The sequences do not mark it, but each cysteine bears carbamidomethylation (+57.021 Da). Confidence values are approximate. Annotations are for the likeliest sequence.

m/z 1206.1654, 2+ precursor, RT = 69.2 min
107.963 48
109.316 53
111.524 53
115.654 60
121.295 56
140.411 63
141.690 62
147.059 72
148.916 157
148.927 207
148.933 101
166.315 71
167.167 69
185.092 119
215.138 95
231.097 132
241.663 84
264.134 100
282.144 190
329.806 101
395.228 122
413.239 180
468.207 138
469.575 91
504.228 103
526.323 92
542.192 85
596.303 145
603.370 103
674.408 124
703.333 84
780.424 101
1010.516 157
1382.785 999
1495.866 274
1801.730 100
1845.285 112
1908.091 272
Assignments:
- 185.092: b2-H2O
- 413.239: int. PTTL
- 504.228: b5
- 526.323: int. PTTLL
- 596.303: int. PELQQ
- 603.370: y5
- 674.408: y6
- 1382.785: y12
- 1495.866: y13
- 1908.091: y17
Leading candidate: TTTEAPTTLLPELQQLATELLK (weak)

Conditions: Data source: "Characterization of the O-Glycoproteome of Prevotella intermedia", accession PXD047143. In terms of species, the sample is from Prevotella intermedia ATCC 25611 = DSM 20706. Experimental condition: strain: ATCC 25611. Enzyme: trypsin. The instrument was Orbitrap Fusion Lumos.